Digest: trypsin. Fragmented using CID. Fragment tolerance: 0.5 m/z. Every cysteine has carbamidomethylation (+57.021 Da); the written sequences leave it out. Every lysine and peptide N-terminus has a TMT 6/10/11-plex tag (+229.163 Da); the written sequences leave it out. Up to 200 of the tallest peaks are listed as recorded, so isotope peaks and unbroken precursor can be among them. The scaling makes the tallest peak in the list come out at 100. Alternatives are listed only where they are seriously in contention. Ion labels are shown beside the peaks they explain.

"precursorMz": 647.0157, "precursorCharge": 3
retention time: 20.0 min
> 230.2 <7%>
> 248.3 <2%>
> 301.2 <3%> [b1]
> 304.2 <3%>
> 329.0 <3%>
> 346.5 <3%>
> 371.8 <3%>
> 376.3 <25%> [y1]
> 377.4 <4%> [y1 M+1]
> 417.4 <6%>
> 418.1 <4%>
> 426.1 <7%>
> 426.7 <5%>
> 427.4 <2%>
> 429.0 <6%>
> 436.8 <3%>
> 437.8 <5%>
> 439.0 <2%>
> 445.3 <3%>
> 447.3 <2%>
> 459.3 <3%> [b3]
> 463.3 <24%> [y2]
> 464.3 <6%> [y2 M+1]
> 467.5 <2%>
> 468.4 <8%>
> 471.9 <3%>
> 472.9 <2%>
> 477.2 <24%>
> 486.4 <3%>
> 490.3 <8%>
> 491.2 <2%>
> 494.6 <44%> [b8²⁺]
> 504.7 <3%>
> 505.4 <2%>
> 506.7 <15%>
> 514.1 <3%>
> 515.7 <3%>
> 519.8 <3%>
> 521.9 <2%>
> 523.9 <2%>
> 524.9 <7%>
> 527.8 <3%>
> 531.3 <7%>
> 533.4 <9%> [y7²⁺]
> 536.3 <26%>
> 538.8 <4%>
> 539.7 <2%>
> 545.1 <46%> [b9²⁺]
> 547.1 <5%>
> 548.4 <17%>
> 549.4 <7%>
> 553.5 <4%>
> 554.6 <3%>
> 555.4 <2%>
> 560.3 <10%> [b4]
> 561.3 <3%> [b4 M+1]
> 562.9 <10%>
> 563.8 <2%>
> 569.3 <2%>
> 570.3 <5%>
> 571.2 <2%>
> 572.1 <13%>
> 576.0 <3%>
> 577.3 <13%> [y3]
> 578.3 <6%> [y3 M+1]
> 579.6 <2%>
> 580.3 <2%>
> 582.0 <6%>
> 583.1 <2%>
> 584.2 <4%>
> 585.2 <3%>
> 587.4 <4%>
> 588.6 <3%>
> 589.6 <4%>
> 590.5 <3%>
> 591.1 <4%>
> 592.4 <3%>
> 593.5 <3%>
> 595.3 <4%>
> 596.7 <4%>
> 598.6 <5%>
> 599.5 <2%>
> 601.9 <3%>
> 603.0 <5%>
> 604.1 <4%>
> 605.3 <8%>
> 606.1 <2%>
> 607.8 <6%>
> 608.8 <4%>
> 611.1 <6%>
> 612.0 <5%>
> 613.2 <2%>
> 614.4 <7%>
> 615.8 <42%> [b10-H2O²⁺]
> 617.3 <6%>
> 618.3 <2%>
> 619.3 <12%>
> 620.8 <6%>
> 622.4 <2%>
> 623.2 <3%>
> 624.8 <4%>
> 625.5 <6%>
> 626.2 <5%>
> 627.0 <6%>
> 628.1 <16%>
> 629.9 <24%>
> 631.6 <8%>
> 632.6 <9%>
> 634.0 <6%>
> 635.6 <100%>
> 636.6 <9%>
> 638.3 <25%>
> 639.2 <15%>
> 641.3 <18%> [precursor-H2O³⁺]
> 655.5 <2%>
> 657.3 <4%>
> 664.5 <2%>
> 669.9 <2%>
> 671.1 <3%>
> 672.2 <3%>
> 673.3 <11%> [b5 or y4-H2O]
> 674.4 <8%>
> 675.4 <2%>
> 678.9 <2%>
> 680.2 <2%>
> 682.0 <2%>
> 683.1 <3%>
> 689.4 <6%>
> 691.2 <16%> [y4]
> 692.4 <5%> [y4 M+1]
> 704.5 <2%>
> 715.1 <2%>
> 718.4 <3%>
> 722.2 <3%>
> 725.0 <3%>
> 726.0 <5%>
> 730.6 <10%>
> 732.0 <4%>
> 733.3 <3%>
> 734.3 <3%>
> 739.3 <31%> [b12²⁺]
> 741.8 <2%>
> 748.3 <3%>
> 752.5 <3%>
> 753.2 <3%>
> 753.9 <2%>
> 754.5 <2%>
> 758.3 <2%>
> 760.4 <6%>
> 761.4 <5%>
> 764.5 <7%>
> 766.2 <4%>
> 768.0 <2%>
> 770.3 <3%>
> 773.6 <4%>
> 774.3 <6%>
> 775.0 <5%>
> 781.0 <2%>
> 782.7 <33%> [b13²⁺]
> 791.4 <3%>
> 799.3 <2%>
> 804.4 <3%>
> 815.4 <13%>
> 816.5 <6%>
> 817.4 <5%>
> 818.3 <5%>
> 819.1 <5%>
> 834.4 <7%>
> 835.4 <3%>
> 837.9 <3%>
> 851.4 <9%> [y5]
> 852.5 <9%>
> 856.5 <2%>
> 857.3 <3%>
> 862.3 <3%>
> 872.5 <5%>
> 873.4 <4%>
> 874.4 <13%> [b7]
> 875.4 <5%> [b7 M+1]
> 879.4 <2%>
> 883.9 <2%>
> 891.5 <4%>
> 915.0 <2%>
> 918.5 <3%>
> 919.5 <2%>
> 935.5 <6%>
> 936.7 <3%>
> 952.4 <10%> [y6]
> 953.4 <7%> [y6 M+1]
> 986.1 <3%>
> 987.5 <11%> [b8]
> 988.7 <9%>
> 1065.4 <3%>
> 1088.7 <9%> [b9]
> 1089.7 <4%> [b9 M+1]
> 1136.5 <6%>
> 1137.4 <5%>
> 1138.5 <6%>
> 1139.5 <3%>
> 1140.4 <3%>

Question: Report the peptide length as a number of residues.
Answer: Number of residues: 14.

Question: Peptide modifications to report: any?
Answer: Negative.

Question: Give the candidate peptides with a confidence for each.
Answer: ATGTLSNLTCNNSK (high)

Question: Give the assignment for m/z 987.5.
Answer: m/z 987.5 is assigned as b8, that is, the first 8 residues (ATGTLSNL), charge 1+.